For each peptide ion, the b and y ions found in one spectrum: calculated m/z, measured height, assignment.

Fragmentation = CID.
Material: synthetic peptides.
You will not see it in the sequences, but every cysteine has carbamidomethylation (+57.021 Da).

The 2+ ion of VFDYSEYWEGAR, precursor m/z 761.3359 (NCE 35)
246.156 4 y2
247.144 14 b2
303.178 33 y3
362.171 41 b3
432.220 47 y4
525.234 18 b4
580.754 3 y9^2+
612.266 15 b5
618.299 80 y5
638.267 6 y10^2+
711.802 14 y11^2+
741.309 27 b6
781.363 87 y6
904.372 39 b7
910.405 56 y7
997.437 100 y8
1090.452 30 b8
1160.501 41 y9
1219.494 29 b9
1275.528 92 y10
1276.516 54 b10
1347.553 14 b11
1422.596 2 y11

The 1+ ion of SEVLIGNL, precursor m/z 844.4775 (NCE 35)
303.166 2 y3
316.150 25 b3
416.250 44 y4
429.234 47 b4
529.334 35 y5
542.318 100 b5
599.340 40 b6
628.403 29 y6
713.383 60 b7
757.445 2 y7

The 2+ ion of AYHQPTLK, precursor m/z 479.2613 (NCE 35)
147.113 2 y1
235.108 2 b2
260.197 2 y2
361.245 1 y3
362.211 100 y6^2+
372.167 14 b3
443.743 14 y7^2+
458.297 21 y4
500.225 9 b4
586.356 13 y5
698.326 1 b6
723.415 17 y6
811.410 5 b7

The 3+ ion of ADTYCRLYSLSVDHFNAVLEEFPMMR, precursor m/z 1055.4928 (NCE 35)
405.685 1 y6^2+
437.200 4 y3
470.207 3 y7^2+
522.234 3 b8^2+
526.749 4 y8^2+
534.253 29 y4
565.750 3 b9^2+
576.283 1 y9^2+
611.213 4 b5
622.292 4 b10^2+
665.808 4 b11^2+
681.321 59 y5
715.343 4 b12^2+
742.357 1 y12^2+
767.314 6 b6
772.856 4 b13^2+
810.364 62 y6
841.386 51 b14^2+
868.400 16 y14^2+
880.398 12 b7
914.920 48 b15^2+
917.934 9 y15^2+
939.406 58 y7
961.450 14 y16^2+
971.941 83 b16^2+
1007.460 100 b17^2+
1017.992 29 y17^2+
1043.462 49 b8
1061.508 3 y18^2+
1113.536 49 b19^2+
1130.494 14 b9
1151.559 51 y9
1178.057 42 b20^2+
1199.582 10 y20^2+
1222.596 36 y10
1242.579 51 b21^2+
1243.578 48 b10
1277.633 3 y21^2+
1316.113 52 b22^2+
1330.610 17 b11
1336.639 72 y11
1357.648 3 y22^2+
1364.639 4 b23^2+
1429.678 20 b12
1430.159 23 b24^2+
1439.180 3 y23^2+
1483.707 38 y12
1495.680 14 b25^2+
1544.705 54 b13
1547.217 6 y25^2+
1620.766 7 y13
1681.764 6 b14
1735.793 7 y14

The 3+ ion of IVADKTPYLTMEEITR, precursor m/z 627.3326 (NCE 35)
213.160 7 b2
276.167 3 y2
324.172 1 y5^2+
389.251 7 y3
399.224 1 b4
440.216 7 y7^2+
444.745 1 b8^2+
496.758 3 y8^2+
501.287 5 b9^2+
518.293 8 y4
527.319 2 b5
551.811 10 b10^2+
617.331 4 b11^2+
647.336 19 y5
681.852 3 b12^2+
741.387 1 y12^2+
746.374 8 b13^2+
778.376 9 y6
798.901 4 y13^2+
802.916 5 b14^2+
834.419 100 y14^2+
853.440 3 b15^2+
879.424 8 y7
883.953 5 y15^2+
888.483 4 b8
992.508 2 y8
1001.567 5 b9
1102.614 3 b10

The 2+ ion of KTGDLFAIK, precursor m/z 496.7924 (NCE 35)
147.113 5 y1
230.150 3 b2
260.197 6 y2
331.234 4 y3
367.198 1 b7^2+
402.198 11 b4
423.740 2 b8^2+
478.302 15 y4
515.282 1 b5
591.386 19 y5
662.351 4 b6
706.413 3 y6
733.388 12 b7
763.435 35 y7
846.472 39 b8
864.483 100 y8

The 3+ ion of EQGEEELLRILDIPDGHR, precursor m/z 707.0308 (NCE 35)
258.108 3 b2
291.143 19 y5^2+
315.130 1 b3
347.685 34 y6^2+
369.199 14 y3
405.199 2 y7^2+
444.173 1 b4
461.741 3 y8^2+
484.226 7 y4
518.283 3 y9^2+
542.767 4 b9^2+
573.215 1 b5
581.279 100 y5
596.333 20 y10^2+
599.309 9 b10^2+
652.875 12 y11^2+
655.851 7 b11^2+
694.363 17 y6
713.365 6 b12^2+
769.907 15 b13^2+
773.939 13 y13^2+
809.390 51 y7
815.342 2 b7
818.433 4 b14^2+
838.460 18 y14^2+
875.947 1 b15^2+
902.981 3 y15^2+
904.457 3 b16^2+
922.474 14 y8
928.426 2 b8
931.492 43 y16^2+
1035.558 4 y9
1425.722 2 b12
1538.806 1 b13

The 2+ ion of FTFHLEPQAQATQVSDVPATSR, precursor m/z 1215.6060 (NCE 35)
434.236 1 y4
531.289 31 y5
533.251 6 b4
630.357 40 y6
646.335 14 b5
745.384 4 y7
775.377 41 b6
828.421 1 y16^2+
832.416 15 y8
872.430 1 b7
931.484 9 y9
1000.489 4 b8
1018.014 15 y19^2+
1059.543 5 y10
1071.526 7 b9
1091.548 8 y20^2+
1142.072 2 y21^2+
1160.591 11 y11
1199.584 9 b10
1231.628 11 y12
1270.621 6 b11
1359.686 8 y13
1371.669 2 b12
1430.723 8 y14
1499.728 6 b13
1558.782 2 y15
1598.796 11 b14
1655.835 100 y16
1685.828 2 b15
1784.877 22 y17
1800.855 20 b16
1897.961 7 y18
1899.924 23 b17

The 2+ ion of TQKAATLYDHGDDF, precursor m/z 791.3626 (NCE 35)
230.114 7 b2
281.113 2 y2
358.208 8 b3
429.246 21 b4
434.659 4 y7^2+
439.243 1 b8^2+
453.162 2 y4
500.283 18 b5
541.725 1 y9^2+
565.285 10 b10^2+
590.221 41 y5
601.330 12 b6
651.310 40 b12^2+
676.810 91 y12^2+
705.247 39 y6
708.823 100 b13^2+
714.414 29 b7
740.839 4 y13^2+
868.311 61 y7
877.478 21 b8
981.395 34 y8
992.505 32 b9
1082.443 56 y9
1129.564 16 b10
1153.480 64 y10
1224.517 84 y11
1301.612 1 b12
1352.612 40 y12